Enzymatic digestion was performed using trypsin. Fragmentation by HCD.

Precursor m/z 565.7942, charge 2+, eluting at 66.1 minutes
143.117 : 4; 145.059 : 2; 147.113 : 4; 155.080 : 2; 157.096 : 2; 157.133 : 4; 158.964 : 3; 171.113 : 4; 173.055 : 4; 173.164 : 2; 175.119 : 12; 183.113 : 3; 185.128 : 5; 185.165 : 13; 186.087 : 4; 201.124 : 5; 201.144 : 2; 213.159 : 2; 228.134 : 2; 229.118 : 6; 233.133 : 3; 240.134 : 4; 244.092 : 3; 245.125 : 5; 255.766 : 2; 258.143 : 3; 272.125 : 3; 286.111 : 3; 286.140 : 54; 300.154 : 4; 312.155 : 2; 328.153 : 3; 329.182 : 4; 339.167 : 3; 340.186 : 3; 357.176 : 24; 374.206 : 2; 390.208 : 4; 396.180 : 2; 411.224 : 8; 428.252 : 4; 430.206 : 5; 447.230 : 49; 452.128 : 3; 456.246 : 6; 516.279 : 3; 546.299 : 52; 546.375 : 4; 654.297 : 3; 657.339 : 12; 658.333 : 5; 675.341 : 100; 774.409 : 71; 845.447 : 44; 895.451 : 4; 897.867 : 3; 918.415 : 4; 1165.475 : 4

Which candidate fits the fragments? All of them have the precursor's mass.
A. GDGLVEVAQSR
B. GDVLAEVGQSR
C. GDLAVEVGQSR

C, namely GDLAVEVGQSR. How many b and y ions does each candidate match? 3 for A, 8 for B and 11 for C.

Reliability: 0.99
Fragment annotation: 175.12 [y1], 390.21 [y3], 447.23 [y4], 546.30 [y5], 675.34 [y6], 774.41 [y7], 845.45 [y8], 173.06 [b2], 286.14 [b3], 357.18 [b4], 456.25 [b5], 245.13 [y2-NH3], 430.21 [y4-NH3], 339.17 [b4-H2O], 145.06 [a2], 258.14 [a3], 329.18 [a4], 428.25 [a5], 143.12 [AV-CO internal], 157.10 [VG internal], 157.13 [LA-CO internal], 171.11 [AV internal], 185.13 [LA internal], 186.09 [GQ internal], 201.12 [DL-CO internal], 229.12 [DL internal], 300.15 [DLA internal]